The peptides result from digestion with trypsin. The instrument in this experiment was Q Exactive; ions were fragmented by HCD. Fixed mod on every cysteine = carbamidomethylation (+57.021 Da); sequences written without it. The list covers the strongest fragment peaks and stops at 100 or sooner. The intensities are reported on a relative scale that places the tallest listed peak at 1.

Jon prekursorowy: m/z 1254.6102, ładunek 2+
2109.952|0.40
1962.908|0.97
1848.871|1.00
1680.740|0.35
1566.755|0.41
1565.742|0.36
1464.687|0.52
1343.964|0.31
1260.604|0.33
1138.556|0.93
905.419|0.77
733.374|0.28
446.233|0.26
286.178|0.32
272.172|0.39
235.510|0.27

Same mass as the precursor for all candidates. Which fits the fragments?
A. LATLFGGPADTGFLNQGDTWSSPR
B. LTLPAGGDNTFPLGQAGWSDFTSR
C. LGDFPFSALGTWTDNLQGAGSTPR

The answer is LATLFGGPADTGFLNQGDTWSSPR, option A.

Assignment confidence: very high
Peak labels: [(1848.87, "y17"), (1962.91, "y19"), (905.42, "y8"), (1464.69, "y13"), (1566.76, "y14 iso1"), (2109.95, "y20"), (272.17, "y2"), (1565.74, "y14"), (1680.74, "y15"), (1260.60, "y11"), (286.18, "b3"), (733.37, "y6"), (446.23, "y4")]